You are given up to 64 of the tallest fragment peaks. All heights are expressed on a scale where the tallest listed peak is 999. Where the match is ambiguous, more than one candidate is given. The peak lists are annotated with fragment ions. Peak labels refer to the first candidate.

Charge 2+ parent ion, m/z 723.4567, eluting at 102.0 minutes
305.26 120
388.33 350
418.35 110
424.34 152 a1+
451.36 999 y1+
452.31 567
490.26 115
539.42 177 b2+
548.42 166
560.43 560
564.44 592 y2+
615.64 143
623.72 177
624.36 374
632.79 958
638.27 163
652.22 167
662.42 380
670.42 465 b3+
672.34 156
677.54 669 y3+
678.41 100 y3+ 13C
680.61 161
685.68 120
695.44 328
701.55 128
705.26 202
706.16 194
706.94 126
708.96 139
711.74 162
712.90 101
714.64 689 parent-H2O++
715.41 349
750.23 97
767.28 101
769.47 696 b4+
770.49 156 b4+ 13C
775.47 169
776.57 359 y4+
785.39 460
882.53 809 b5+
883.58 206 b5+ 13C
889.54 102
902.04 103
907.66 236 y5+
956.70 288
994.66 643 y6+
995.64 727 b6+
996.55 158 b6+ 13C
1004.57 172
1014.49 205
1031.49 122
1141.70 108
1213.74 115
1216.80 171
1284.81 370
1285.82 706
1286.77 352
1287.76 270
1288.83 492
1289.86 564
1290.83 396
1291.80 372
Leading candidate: [+304.2071]-FSMVLLK[+304.2071]
Confidence: 0.80
Other contenders: [+304.2071]-FSMVIIK[+304.2071] [0.10]; [+304.2071]-FSMVILK[+304.2071] [0.10]
These differ only by I and L, which have the same mass.
Observed mass: 1444.899 Da

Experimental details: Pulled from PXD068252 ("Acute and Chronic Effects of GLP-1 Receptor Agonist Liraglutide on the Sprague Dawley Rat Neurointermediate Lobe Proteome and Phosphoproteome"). The analysed material came from Rattus norvegicus. Sample details: material: neurointermediate lobe of pituitary; strain: Sprague Dawley; fraction: 12. The enzyme used for digestion was trypsin. Tandem mass spectra were obtained on Orbitrap Fusion Lumos by means of CID fragmentation. Fragment tolerance: 0.5 m/z.